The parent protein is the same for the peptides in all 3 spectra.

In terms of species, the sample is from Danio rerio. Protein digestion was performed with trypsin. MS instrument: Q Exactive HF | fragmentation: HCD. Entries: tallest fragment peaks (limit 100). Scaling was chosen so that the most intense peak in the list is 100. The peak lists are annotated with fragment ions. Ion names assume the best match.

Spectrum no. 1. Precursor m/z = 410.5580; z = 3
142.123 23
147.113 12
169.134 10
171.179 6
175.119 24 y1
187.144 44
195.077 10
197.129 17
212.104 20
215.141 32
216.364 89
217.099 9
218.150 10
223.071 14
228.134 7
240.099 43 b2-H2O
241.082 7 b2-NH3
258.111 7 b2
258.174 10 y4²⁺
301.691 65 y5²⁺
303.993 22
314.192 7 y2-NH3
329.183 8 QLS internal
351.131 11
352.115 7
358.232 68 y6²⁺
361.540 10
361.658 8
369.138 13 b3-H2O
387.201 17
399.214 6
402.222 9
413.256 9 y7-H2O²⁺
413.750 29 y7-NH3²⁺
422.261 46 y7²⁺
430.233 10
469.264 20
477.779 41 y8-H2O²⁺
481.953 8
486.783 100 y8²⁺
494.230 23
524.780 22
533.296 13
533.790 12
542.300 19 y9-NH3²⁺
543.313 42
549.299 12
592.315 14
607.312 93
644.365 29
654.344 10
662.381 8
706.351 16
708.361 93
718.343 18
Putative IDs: {"EQEQLSALRR": "99%"}

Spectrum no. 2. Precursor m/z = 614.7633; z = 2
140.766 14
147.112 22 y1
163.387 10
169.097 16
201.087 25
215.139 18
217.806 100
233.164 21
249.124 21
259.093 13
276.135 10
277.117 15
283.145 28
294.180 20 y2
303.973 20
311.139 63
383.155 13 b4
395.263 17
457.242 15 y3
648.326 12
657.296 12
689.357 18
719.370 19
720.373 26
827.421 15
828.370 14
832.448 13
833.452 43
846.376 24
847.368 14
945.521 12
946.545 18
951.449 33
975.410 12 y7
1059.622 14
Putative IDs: {"[Gln->pyro-Glu]-QAAEEEMYFK": "99%"}
Probable co-eluting peptide: APILIATDVASR, 2+, precursor 613.86. Ions: b2 169.097, b4 395.263, y6 648.326, y7 719.370, y8 832.448

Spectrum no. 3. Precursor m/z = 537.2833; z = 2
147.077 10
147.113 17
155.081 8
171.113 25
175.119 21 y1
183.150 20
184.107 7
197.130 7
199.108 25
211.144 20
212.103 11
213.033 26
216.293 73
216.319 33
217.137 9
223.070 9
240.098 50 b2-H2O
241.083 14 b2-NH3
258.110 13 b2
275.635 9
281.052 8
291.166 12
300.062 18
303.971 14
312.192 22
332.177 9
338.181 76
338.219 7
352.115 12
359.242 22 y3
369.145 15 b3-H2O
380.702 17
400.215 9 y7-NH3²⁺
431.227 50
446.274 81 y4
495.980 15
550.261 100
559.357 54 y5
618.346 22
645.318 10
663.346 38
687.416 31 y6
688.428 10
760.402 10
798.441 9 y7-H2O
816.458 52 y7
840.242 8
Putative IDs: {"EQEQLSALR": "99%"}

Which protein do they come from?
ATPase inhibitor B, mitochondrial (atp5if1b, Q1LYB6).

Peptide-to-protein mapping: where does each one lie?
QAAEEEMYFK (52-61), EQEQLSALR (64-72), EQEQLSALRR (64-73).

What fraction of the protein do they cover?
That is 20 of 107 residues, so 19%.